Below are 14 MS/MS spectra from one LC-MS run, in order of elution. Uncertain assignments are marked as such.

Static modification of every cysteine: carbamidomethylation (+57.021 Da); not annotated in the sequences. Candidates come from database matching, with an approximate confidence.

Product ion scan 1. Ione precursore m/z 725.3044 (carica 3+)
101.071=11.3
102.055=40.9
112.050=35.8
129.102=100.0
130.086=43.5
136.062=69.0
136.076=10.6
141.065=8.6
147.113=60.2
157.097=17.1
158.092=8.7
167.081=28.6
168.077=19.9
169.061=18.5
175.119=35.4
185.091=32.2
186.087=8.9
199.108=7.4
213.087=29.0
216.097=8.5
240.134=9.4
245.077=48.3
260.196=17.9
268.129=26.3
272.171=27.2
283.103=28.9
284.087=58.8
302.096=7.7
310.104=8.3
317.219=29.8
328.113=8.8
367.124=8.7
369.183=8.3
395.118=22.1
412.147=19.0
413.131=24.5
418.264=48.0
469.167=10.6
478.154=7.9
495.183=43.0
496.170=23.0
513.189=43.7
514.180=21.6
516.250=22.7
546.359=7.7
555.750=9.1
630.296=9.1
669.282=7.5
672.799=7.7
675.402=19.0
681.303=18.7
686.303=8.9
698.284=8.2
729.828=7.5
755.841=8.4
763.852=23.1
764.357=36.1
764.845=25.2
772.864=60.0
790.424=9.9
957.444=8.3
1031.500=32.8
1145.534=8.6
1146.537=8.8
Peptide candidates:
1. QGDETPSTNNGS[+79.9663]DDEKTGLK isolated at M+1 - 98%
Organism: Homo sapiens
Measured neutral mass: 2172.891 Da (M+1 peak)
Stretches of unproven order: Q1-G2, D3-D13
Peak annotations: 129.102 [y1-H2O]; 147.113 [y1]; 772.864 [y15-H3PO4 2+]; 284.087 [b3-NH3]; 245.077 [internal DE]; 418.264 [y4]; 513.189 [b5-H2O]; 130.086 [y1-NH3]; 102.055 [imm. E]; 1031.500 [y10-H3PO4]; 185.091 [internal PS]; 317.219 [y3]; 283.103 [b3-H2O]; 167.081 [internal PS-H2O]; 413.131 [b4-NH3]; 516.250 [y10-H3PO4 2+]; 514.180 [b5-NH3]; 168.077 [b2-H2O]; 412.147 [b4-H2O]; 675.402 [y6]; 169.061 [b2-NH3]; 260.196 [y2]; 157.097 [internal PS-CO]; 101.071 [a1]; 790.424 [y7]; 630.296 [y12-H3PO4 2+]; 186.087 [b2]; 1146.537 [y11-H3PO4 isotope]; 158.092 [a2]; 1145.534 [y11-H3PO4]; 216.097 [internal TN]; 546.359 [y5]; 302.096 [internal GDE]; 199.108 [internal TP]

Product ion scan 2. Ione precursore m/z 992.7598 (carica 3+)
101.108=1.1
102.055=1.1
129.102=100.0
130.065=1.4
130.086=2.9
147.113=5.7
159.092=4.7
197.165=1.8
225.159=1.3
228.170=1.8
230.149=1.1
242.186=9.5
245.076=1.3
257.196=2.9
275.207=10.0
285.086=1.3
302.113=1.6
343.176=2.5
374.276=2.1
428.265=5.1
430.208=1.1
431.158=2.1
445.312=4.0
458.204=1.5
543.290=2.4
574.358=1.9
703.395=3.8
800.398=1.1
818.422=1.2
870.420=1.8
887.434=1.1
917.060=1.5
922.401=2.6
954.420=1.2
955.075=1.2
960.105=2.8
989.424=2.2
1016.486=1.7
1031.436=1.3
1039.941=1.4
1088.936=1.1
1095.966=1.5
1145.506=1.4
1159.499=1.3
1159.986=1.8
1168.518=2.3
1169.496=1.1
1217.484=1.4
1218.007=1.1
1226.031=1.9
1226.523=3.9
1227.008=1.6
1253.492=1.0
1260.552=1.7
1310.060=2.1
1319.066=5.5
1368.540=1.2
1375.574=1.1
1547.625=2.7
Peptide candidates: unknown
Measured neutral mass: 2975.258 Da

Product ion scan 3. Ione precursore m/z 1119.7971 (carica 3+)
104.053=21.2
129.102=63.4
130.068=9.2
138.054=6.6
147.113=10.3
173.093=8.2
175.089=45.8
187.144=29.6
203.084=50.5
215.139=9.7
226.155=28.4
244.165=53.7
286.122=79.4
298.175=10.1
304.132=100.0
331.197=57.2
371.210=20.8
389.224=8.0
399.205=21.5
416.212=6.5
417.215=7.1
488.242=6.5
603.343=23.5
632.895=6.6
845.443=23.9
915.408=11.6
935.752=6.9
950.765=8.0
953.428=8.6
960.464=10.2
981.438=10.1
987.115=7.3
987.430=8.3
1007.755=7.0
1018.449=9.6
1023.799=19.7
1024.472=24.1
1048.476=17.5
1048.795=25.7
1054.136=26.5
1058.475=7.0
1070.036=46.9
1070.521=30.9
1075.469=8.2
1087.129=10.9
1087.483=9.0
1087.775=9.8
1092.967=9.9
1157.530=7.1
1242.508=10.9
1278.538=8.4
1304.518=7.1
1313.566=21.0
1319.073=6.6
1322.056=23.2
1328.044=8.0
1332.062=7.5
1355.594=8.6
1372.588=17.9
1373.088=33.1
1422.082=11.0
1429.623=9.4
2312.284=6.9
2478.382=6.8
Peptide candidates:
1. MATLTSGGEKPNKDLES[+79.9663]CS[+79.9663]DDDNQGSKSPK isolated at M+1 - 30%
2. MATLTS[+79.9663]GGEKPNKDLES[+79.9663]CSDDDNQGSKSPK isolated at M+1 - 25%
3. MATLTS[+79.9663]GGEKPNKDLESCS[+79.9663]DDDNQGSKSPK isolated at M+1 - 15%
4. MATLT[+79.9663]SGGEKPNKDLES[+79.9663]CSDDDNQGSKSPK isolated at M+1 - 10%
5. none of these - 20%
Measured neutral mass: 3356.369 Da (M+1 peak)
Peak annotations, assuming the first: 304.132 [b3]; 286.122 [b3-H2O]; 129.102 [y1-H2O]; 331.197 [y3]; 244.165 [y2]; 203.084 [b2]; 175.089 [a2]; 187.144 [internal TL-CO]; 226.155 [y2-H2O]; 845.443 [y8]; 603.343 [y6]; 399.205 [b4-H2O]; 104.053 [imm. M]; 147.113 [y1]; 960.464 [y9]; 215.139 [internal TL]; 173.093 [internal AT]; 389.224 [a4]; 417.215 [b4]; 1058.475 [y10-NH3]

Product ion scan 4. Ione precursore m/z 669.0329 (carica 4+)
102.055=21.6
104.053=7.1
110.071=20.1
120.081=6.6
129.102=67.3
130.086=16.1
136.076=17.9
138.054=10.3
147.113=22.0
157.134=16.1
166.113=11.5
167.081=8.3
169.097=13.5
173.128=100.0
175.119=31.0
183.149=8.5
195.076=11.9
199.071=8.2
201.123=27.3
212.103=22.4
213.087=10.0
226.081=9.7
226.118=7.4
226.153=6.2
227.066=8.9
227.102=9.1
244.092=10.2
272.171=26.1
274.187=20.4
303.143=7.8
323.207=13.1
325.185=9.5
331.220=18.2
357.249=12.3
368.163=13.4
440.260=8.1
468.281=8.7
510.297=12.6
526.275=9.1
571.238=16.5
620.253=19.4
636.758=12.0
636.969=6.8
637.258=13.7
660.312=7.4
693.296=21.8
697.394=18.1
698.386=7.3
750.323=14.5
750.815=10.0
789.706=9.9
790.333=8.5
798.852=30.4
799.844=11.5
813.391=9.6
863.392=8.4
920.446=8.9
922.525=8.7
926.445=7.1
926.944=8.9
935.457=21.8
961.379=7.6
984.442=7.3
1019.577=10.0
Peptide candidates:
1. YRTTS[+79.9663]SANNPNLMYQDECDRR isolated at M+2 - 35%
2. YRTTSS[+79.9663]ANNPNLMYQDECDRR isolated at M+2 - 30%
3. YRTT[+79.9663]SSANNPNLMYQDECDRR isolated at M+2 - 20%
4. YRT[+79.9663]TSSANNPNLMYQDECDRR isolated at M+2 - 15%
Organism: Homo sapiens
Measured neutral mass: 2672.102 Da (M+2 peak)
Peak annotations, assuming the first: 175.119 [y1]; 798.852 [y12 2+]; 693.296 [y10 2+]; 102.055 [imm. E]; 331.220 [y2]; 136.076 [imm. Y]; 571.238 [y8 2+]; 750.323 [y11 2+]; 637.258 [y9 2+ isotope]; 368.163 [y5 2+]; 636.758 [y9 2+]; 166.113 [y2 2+]; 325.185 [internal PNL]; 790.333 [y12-NH3 2+]; 863.392 [b8-H3PO4]; 303.143 [b2-NH3]; 961.379 [b8]; 984.442 [b17-H3PO4 2+]; 104.053 [imm. M]

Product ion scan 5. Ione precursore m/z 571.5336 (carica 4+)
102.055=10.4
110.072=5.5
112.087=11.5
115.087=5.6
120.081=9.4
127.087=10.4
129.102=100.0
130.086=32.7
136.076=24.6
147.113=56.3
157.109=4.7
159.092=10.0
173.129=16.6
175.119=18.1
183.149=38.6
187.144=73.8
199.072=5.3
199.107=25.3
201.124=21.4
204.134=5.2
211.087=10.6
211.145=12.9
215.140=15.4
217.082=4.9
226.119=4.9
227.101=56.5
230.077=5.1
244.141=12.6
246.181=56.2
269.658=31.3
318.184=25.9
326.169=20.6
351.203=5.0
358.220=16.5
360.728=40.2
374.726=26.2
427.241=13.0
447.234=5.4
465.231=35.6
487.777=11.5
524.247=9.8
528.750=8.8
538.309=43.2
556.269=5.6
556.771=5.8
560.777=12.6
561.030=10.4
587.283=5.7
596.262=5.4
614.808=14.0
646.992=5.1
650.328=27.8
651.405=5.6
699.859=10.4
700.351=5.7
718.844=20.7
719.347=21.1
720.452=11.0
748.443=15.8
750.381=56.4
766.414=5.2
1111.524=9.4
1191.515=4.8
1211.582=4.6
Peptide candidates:
1. RSPS[+79.9663]KPLPEVTDEYKNDVK isolated at M+1 - 90%
2. RS[+79.9663]PSKPLPEVTDEYKNDVK isolated at M+1 - 10%
Organism: Homo sapiens
Measured neutral mass: 2282.105 Da (M+1 peak)
Stretches of unproven order: R1-S2, P3-L7, P8-V10, T11-E13, Y14-D17
Peak annotations, assuming the first: 129.102 [y1-H2O]; 147.113 [y1]; 246.181 [y2]; 538.309 [b5-H3PO4]; 130.086 [y1-NH3]; 269.658 [b5-H3PO4 2+]; 374.726 [b7-H3PO4 2+]; 318.184 [b6-H3PO4 2+]; 136.076 [imm. Y]; 719.347 [y12 2+ isotope]; 718.844 [y12 2+]; 326.169 [internal PEV]; 748.443 [b7-H3PO4]; 244.141 [b2]; 487.777 [b9-H3PO4 2+]; 112.087 [imm. R-NH3]; 102.055 [imm. E]; 1111.524 [y9]; 556.771 [y9 2+ isotope]; 556.269 [y9 2+]; 766.414 [y6]

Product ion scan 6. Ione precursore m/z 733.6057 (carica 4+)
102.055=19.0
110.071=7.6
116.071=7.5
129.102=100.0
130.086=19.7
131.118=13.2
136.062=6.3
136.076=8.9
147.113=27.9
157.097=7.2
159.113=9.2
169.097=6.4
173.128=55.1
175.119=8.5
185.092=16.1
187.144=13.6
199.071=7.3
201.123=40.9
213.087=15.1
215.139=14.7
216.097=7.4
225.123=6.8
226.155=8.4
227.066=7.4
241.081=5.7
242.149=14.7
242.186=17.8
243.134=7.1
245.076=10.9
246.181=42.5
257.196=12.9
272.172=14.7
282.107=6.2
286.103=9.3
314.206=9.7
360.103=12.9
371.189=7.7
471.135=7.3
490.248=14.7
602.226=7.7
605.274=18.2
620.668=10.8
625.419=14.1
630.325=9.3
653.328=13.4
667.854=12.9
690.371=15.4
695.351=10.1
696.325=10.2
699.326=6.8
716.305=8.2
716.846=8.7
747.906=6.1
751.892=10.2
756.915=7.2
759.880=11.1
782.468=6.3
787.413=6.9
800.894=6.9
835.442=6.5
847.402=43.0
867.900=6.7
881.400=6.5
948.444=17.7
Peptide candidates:
1. SLLKKPDGVKESTESS[+79.9663]NTTIEDEDVK isolated at M+2 - 30%
2. SLLKKPDGVKES[+79.9663]TESSNTTIEDEDVK isolated at M+2 - 20%
3. SLLKKPDGVKESTES[+79.9663]SNTTIEDEDVK isolated at M+2 - 20%
4. SLLKKPDGVKEST[+79.9663]ESSNTTIEDEDVK isolated at M+2 - 10%
5. none of these - 20%
Measured neutral mass: 2930.394 Da (M+2 peak)
Peak annotations, assuming the first: 129.102 [y1-H2O]; 173.128 [a2]; 847.402 [y7]; 246.181 [y2]; 201.123 [b2]; 147.113 [y1]; 130.086 [y1-NH3]; 102.055 [imm. E]; 605.274 [y5]; 948.444 [y8]; 490.248 [y4]; 360.103 [internal DED]; 314.206 [b3]; 716.305 [y6-H2O]; 756.915 [b14 2+]; 782.468 [b7]; 747.906 [b14-H2O 2+]

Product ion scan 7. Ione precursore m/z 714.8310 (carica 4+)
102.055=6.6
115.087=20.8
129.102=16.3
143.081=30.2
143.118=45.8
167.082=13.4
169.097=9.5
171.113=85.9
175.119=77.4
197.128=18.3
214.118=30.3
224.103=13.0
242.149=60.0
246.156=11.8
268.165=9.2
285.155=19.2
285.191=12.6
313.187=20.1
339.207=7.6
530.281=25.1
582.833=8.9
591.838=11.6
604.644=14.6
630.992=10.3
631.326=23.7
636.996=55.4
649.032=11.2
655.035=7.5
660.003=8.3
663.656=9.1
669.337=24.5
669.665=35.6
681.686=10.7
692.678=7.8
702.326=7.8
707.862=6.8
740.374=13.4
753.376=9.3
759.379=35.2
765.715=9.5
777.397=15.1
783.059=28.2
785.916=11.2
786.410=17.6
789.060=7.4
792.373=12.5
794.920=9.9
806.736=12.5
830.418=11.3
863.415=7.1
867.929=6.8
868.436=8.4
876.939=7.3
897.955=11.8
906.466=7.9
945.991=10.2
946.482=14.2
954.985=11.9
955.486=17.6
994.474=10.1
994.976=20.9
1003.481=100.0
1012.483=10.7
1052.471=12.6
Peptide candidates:
1. VAAAAGSGPS[+79.9663]PPGS[+79.9663]PGHDRERQPLLDR isolated at M+1 - 65%
2. VAAAAGS[+79.9663]GPSPPGS[+79.9663]PGHDRERQPLLDR isolated at M+1 - 10%
3. none of these - 25%
Measured neutral mass: 2855.295 Da (M+1 peak)
Peak annotations, assuming the first: 171.113 [b2]; 175.119 [y1]; 242.149 [b3]; 143.118 [a2]; 214.118 [internal AAA]; 530.281 [y13 3+]; 994.976 [y17-H2O 2+]; 313.187 [b4]; 285.155 [internal AAAA]; 786.410 [y13-NH3 2+]; 955.486 [y17-H3PO4 2+ isotope]; 285.191 [a4]; 954.985 [y17-H3PO4 2+]; 591.838 [y9 2+]; 785.916 [y13-H2O 2+]; 794.920 [y13 2+]; 582.833 [y9-H2O 2+]; 906.466 [y16-H3PO4 2+]; 102.055 [imm. E]

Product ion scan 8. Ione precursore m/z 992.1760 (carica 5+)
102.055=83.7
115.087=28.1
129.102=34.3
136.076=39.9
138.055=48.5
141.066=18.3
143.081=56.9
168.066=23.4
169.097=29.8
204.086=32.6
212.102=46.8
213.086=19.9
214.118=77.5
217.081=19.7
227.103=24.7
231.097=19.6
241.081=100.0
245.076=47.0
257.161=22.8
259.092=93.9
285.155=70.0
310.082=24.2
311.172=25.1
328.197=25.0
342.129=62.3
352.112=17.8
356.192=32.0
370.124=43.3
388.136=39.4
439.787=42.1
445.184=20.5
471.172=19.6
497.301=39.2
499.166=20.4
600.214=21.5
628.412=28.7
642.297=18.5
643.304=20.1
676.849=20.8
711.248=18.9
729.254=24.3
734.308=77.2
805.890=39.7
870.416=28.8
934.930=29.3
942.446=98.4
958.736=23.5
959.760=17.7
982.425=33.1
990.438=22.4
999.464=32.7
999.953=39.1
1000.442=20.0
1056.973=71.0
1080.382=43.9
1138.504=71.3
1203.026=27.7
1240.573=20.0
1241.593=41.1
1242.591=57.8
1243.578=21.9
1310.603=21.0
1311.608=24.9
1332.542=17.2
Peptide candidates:
1. S[+79.9663]AAGS[+79.9663]EKEEEPEDEEEEEEEEEYDEEEEEEDDDRPPKKPR isolated at M+1 - 90%
Organism: Homo sapiens
Measured neutral mass: 4955.844 Da (M+1 peak)
Stretches of unproven order: S1-A3, G4-E21, E30-D32, R34-R40
Peak annotations: 102.055 [imm. E]; 1138.504 [y18 2+]; 1056.973 [y17 2+]; 342.129 [internal PED]; 212.102 [b3-H3PO4]; 1080.382 [b10-H3PO4]; 370.124 [internal EEE-H2O]; 439.787 [y7 2+]; 136.076 [imm. Y]; 805.890 [y13 2+]; 388.136 [internal EEE]; 497.301 [y8 2+]; 999.464 [y16 2+]; 934.930 [y15 2+]; 870.416 [y14 2+]; 1203.026 [y19 2+]; 729.254 [internal PEDEEE]; 310.082 [b3]; 990.438 [y16-H2O 2+]; 600.214 [internal PEDEE]; 676.849 [y11 2+]; 471.172 [internal EPED]; 141.066 [b2-H3PO4]

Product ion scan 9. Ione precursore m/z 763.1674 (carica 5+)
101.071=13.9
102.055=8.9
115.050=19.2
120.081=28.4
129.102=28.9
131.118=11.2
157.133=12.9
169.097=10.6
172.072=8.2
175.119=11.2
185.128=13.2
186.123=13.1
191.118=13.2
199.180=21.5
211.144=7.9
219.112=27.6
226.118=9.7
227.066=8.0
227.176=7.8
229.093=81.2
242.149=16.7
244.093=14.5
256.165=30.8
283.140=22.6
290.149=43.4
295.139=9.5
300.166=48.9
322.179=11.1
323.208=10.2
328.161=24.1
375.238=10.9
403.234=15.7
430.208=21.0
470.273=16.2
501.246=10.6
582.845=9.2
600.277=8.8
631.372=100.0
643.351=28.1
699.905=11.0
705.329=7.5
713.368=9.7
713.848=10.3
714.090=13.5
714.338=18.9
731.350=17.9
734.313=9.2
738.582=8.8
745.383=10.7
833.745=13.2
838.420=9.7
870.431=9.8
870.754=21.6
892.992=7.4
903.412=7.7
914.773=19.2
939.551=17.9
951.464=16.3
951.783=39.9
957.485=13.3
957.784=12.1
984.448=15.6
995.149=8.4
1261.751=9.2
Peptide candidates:
1. GGNVFAALIQDQS[+79.9663]EEEEEEEKHPPKPAKPEKNR isolated at M+1 - 90%
Organism: Homo sapiens
Measured neutral mass: 3810.801 Da (M+1 peak)
Stretches of unproven order: F5-E18, E19-K21, P24-K25, P26-K28, P29-N32
Peak annotations: 631.372 [y11 2+]; 229.093 [b3]; 300.166 [a4]; 290.149 [internal FAA]; 256.165 [internal AAL]; 120.081 [imm. F]; 643.351 [y5]; 328.161 [b4]; 115.050 [b2]; 470.273 [y8 2+]; 403.234 [internal FAAL]; 101.071 [imm. Q]; 175.119 [y1]; 322.179 [y5 2+]; 699.905 [y12 2+]; 323.208 [internal PPK]; 713.368 [b8-NH3]; 582.845 [y10 2+]; 1261.751 [y11]; 102.055 [imm. E]; 600.277 [b7-NH3]; 892.992 [y15 2+]

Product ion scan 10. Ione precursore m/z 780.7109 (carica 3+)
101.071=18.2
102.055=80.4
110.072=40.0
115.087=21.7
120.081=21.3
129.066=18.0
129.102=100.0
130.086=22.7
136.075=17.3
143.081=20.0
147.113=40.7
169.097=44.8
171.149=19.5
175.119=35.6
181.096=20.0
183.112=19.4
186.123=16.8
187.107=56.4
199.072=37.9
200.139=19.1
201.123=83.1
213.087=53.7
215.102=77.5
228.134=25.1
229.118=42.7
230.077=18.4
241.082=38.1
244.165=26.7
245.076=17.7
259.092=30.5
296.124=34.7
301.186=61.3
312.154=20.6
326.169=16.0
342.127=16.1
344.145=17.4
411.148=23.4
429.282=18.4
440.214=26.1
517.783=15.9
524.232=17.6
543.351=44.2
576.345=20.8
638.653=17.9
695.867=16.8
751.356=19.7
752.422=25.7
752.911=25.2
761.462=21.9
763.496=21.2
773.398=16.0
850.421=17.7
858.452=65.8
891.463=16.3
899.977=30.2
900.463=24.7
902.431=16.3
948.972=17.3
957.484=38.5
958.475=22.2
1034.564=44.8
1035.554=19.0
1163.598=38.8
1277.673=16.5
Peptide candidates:
1. VDIDT[+79.9663]PDINIEGSEGKFKGPK isolated at M+1 - 99%
Organism: Homo sapiens
Measured neutral mass: 2339.111 Da (M+1 peak)
Stretches of unproven order: V1-D2, I3-D4, P6-D7, N9-I10, G12-E14, G15-K16
Peak annotations: 129.102 [y1-H2O]; 102.055 [imm. E]; 215.102 [b2]; 858.452 [y16 2+]; 301.186 [y3]; 187.107 [a2]; 1034.564 [y10]; 147.113 [y1]; 1163.598 [y11]; 957.484 [y18-H3PO4 2+]; 899.977 [y17-H3PO4 2+]; 244.165 [y2]; 440.214 [internal PDIN]; 752.422 [y14 2+]; 130.086 [y1-NH3]; 761.462 [y7]; 120.081 [imm. F]; 576.345 [y5]; 429.282 [y4]; 344.145 [internal DID]; 948.972 [y17 2+]; 695.867 [y13 2+]; 326.169 [internal PDI]; 517.783 [y10 2+]

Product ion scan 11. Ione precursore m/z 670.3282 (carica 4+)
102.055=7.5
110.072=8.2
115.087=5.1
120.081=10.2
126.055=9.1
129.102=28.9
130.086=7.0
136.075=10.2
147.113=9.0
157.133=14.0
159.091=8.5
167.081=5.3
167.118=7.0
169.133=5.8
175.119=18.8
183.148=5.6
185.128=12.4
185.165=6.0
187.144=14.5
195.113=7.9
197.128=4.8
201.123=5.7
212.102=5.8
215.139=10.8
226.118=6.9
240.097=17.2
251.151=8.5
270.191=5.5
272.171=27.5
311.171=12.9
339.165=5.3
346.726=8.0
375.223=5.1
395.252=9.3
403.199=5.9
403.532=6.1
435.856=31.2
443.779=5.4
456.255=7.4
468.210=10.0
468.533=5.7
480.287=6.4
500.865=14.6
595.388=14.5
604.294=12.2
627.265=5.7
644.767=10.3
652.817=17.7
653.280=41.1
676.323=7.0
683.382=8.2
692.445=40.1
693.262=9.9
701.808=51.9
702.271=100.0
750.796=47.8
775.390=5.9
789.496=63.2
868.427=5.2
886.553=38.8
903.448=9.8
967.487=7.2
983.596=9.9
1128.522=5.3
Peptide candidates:
1. RLS[+79.9663]SSES[+79.9663]PQRDPPPPPPPPPLLR isolated at M+1 - 35%
2. RLSS[+79.9663]SES[+79.9663]PQRDPPPPPPPPPLLR isolated at M+1 - 25%
3. RLSSS[+79.9663]ES[+79.9663]PQRDPPPPPPPPPLLR isolated at M+1 - 20%
4. none of these - 20%
Measured neutral mass: 2677.284 Da (M+1 peak)
Peak annotations, assuming the first: 702.271 [b11 2+]; 789.496 [y7]; 701.808 [b12-H3PO4 2+]; 750.796 [b12 2+]; 653.280 [b11-H3PO4 2+]; 692.445 [y6]; 886.553 [y8]; 175.119 [y1]; 500.865 [b12 3+]; 595.388 [y5]; 983.596 [y9]; 693.262 [b11-H2O 2+]; 395.252 [y7 2+]; 346.726 [y6 2+]; 195.113 [internal PP]; 102.055 [imm. E]; 167.118 [internal PP-CO]; 226.118 [internal PQ]; 270.191 [b2]; 443.779 [y8 2+]

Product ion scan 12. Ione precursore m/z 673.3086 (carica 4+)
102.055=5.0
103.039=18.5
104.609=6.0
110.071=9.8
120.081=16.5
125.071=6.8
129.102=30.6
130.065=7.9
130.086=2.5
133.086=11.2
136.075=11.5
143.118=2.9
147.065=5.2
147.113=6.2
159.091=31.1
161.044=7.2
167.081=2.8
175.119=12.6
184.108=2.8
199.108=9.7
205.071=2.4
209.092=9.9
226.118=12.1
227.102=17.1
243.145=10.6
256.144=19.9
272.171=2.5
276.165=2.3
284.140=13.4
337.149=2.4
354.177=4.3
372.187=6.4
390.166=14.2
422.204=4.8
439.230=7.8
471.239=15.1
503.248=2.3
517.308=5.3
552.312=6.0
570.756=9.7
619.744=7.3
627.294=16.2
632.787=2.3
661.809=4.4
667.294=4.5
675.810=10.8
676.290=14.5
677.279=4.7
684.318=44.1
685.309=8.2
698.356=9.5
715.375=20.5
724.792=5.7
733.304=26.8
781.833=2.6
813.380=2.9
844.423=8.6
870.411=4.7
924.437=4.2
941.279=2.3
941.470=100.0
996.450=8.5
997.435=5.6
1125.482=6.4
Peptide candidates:
1. NKEGS[+79.9663]GDGGRAELNPWPEYIYTR isolated at M+1 - 99%
Organism: Homo sapiens
Measured neutral mass: 2689.205 Da (M+1 peak)
Stretches of unproven order: N1-K2, G4-E12
Peak annotations: 941.470 [y7]; 684.318 [b14-H3PO4 2+]; 159.091 [imm. W]; 733.304 [b14 2+]; 715.375 [y5]; 256.144 [internal PW-CO]; 227.102 [internal PE]; 627.294 [b13-H3PO4 2+]; 471.239 [y7 2+]; 676.290 [b13 2+]; 390.166 [internal PEY]; 284.140 [internal PW]; 175.119 [y1]; 226.118 [b2-NH3]; 136.075 [imm. Y]; 243.145 [b2]; 209.092 [internal PE-H2O]; 570.756 [b12-H3PO4 2+]; 199.108 [internal PE-CO]; 698.356 [y5-NH3]; 844.423 [y6]; 439.230 [y3]; 619.744 [b12 2+]; 372.187 [b3]; 552.312 [y4]; 724.792 [b14-NH3 2+]; 102.055 [imm. E]; 422.204 [y3-NH3]; 354.177 [b3-H2O]; 924.437 [y7-NH3]; 781.833 [b15 2+]; 276.165 [y2]; 503.248 [internal PEYI]

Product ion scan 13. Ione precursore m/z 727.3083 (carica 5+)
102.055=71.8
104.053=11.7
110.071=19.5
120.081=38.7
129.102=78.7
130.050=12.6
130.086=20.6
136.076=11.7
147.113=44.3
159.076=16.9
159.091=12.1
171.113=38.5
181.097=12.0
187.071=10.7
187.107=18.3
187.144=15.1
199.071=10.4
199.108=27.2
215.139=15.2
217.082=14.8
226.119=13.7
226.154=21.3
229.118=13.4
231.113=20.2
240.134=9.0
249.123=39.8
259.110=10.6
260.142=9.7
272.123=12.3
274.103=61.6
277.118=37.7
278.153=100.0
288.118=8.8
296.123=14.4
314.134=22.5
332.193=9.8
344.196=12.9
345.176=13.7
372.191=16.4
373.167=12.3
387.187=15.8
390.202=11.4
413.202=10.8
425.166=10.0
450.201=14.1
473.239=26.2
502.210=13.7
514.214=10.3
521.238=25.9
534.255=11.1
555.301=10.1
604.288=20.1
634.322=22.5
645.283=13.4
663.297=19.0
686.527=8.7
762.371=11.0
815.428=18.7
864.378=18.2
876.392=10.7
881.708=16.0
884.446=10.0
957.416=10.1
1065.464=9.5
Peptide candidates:
1. EFITGDVEPTDAESEWHS[+79.9663]ENEEEEKLAGDMK isolated at M+1 - 85%
2. none of these - 15%
Organism: Homo sapiens
Measured neutral mass: 3631.505 Da (M+1 peak)
Stretches of unproven order: E1-F2, T4-D6, E8-K25, G28-D29
Peak annotations: 278.153 [y2]; 129.102 [y1-H2O]; 102.055 [a1]; 274.103 [internal TGD]; 147.113 [y1]; 249.123 [a2]; 120.081 [imm. F]; 171.113 [internal PT-CO]; 277.118 [b2]; 199.108 [internal PT]; 473.239 [b4-H2O]; 521.238 [y5]; 314.134 [internal PTD]; 634.322 [y6]; 130.086 [y1-NH3]; 110.071 [imm. H]; 663.297 [b6]; 864.378 [y15-H3PO4 2+]; 159.076 [internal TG]; 372.191 [b3-H2O]; 387.187 [internal EEK]; 215.139 [internal IT]; 187.144 [internal IT-CO]; 217.082 [internal TD]; 296.123 [internal PTD-H2O]; 450.201 [y4]; 229.118 [internal VE]; 645.283 [b6-H2O]; 272.123 [internal GDV]; 159.091 [imm. W]; 181.097 [internal PT-H2O]; 104.053 [imm. M]; 390.202 [b3]; 762.371 [b7]; 187.071 [internal DA]; 259.110 [b2-H2O]; 199.071 [internal TD-H2O]; 514.214 [internal PTDAE]; 957.416 [y16-H3PO4 2+]; 260.142 [y2-H2O]; 1065.464 [y18-H3PO4 2+]; 288.118 [internal TDA]

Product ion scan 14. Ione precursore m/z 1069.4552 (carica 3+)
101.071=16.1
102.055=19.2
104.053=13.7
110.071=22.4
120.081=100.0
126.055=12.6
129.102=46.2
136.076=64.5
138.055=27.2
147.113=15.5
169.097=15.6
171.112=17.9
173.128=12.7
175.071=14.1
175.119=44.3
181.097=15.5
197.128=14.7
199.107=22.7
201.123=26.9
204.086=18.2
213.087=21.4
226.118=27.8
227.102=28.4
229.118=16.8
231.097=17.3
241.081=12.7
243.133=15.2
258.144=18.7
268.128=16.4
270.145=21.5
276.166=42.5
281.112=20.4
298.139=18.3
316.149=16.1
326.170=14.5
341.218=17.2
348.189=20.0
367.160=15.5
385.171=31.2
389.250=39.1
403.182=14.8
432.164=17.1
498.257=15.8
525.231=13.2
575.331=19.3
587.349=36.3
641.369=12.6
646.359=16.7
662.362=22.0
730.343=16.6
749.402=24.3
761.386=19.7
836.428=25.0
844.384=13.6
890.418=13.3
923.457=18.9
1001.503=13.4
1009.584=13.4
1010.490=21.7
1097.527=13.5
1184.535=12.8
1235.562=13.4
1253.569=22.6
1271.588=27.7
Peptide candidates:
1. SSLDLS[+79.9663]YYPTSSSTSFMSSSSSSSSWLTR isolated at M+1 - 35%
2. SSLDLSYYPTSSSTS[+79.9663]FMSSSSSSSSWLTR isolated at M+1 - 15%
3. SSLDLSYYPTSSS[+79.9663]TSFMSSSSSSSSWLTR isolated at M+1 - 10%
4. SSLDLSYYPTS[+79.9663]SSTSFMSSSSSSSSWLTR isolated at M+1 - 5%
5. none of these - 35%
Measured neutral mass: 3205.344 Da (M+1 peak)
Peak annotations, assuming the first: 120.081 [imm. F]; 136.076 [imm. Y]; 175.119 [y1]; 276.166 [y2]; 389.250 [y3]; 385.171 [b4-H2O]; 1271.588 [y12]; 201.123 [internal SL]; 836.428 [y7]; 199.107 [internal PT]; 1253.569 [y12-H2O]; 662.362 [y5]; 1010.490 [y9]; 270.145 [b3-H2O]; 575.331 [y4]; 923.457 [y8]; 298.139 [internal SLD-H2O]; 171.112 [internal PT-CO]; 229.118 [internal LD]; 316.149 [internal SLD]; 498.257 [b5-H2O]; 181.097 [internal PT-H2O]; 403.182 [b4]; 175.071 [b2]; 104.053 [imm. M]; 1097.527 [y10]; 525.231 [internal YYPT]; 173.128 [internal SL-CO]

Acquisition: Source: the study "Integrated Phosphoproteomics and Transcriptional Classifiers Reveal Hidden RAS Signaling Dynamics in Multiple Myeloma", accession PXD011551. In terms of species, the sample is from Homo sapiens. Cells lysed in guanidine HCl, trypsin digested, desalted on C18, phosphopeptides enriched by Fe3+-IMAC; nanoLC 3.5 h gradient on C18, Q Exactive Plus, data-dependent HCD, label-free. The sample: health: multiple myeloma; strain: AMO-1; extract: phosphopeptide enrichment (Fe3+-IMAC). Digestion: trypsin. Acquisition: HCD on Q Exactive Plus.